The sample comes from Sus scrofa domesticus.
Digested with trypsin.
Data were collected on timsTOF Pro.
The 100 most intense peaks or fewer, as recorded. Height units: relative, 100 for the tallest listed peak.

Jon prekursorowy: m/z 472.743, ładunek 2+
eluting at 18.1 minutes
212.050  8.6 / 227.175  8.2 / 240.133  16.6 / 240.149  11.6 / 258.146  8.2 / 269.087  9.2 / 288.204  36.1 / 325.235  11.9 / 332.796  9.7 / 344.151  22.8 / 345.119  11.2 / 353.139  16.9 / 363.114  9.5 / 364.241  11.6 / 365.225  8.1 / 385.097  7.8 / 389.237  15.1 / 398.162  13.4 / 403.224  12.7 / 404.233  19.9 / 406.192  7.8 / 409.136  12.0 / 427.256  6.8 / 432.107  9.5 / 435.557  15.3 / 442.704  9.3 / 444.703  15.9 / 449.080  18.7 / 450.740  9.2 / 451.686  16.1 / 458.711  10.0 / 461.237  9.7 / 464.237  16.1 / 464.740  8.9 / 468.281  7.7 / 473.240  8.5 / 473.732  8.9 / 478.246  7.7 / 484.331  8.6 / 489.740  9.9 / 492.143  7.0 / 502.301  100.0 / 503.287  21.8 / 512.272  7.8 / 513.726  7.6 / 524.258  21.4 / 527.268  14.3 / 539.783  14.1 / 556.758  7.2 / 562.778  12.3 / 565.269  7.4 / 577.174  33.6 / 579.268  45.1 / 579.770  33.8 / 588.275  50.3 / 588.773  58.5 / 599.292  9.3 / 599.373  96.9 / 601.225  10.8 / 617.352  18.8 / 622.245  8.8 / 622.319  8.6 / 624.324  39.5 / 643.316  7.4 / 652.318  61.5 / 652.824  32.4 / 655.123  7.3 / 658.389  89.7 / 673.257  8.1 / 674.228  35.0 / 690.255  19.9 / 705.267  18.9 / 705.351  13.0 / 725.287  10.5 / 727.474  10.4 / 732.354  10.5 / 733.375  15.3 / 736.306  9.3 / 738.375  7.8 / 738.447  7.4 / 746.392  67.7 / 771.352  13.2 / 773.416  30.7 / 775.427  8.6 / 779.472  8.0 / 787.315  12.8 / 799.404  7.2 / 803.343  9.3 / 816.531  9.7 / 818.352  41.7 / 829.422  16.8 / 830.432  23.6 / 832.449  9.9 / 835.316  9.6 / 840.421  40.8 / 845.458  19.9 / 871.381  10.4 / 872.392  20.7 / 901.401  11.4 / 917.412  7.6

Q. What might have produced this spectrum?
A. NGDGVVDIR - confident

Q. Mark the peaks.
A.
269.087,b3-18
288.204,y2
403.224,y3
464.237,prec-17(2+)
464.740,prec-17(2+) M+1
502.301,y4
658.389,y6
773.416,y7
830.432,y8

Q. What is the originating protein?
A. Mitochondrial adenyl nucleotide antiporter SLC25A24 (SLC25A24, F6Q4L6), residues 172 to 180 (not unique: other genes encoding it, 14).

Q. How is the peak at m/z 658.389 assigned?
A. The m/z 658.389 peak is y6, meaning the last 6 residues (GVVDIR), charge 1+.